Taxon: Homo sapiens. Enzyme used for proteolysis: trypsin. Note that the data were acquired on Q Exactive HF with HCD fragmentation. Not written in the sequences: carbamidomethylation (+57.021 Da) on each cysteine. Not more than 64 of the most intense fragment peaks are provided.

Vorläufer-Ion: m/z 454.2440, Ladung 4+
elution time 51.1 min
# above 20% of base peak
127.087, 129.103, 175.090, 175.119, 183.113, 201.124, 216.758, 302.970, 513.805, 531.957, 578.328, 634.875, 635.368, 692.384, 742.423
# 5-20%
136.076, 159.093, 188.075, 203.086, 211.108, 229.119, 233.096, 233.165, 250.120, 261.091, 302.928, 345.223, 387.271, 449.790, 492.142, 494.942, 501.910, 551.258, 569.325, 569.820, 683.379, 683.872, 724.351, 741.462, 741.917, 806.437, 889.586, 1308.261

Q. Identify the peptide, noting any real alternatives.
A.
* AMEVDIEERPKELVR, 99%

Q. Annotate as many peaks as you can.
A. 175.119 -> y1 | 387.271 -> y3 | 741.462 -> y6 | 513.805 -> y8++ | 578.328 -> y9++ | 634.875 -> y10++ | 692.384 -> y11++ | 741.917 -> y12++ | 494.942 -> y12+++ | 806.437 -> y13++ | 203.086 -> b2 | 569.325 -> y9-H2O++ | 569.820 -> y9-NH3++ | 683.379 -> y11-H2O++ | 683.872 -> y11-NH3++ | 175.090 -> a2 | 201.124 -> internal EV-CO | 211.108 -> internal EV-H2O | 229.119 -> internal EV | 233.096 -> internal ME-CO | 261.091 -> internal ME | 742.423 -> y12++ isotope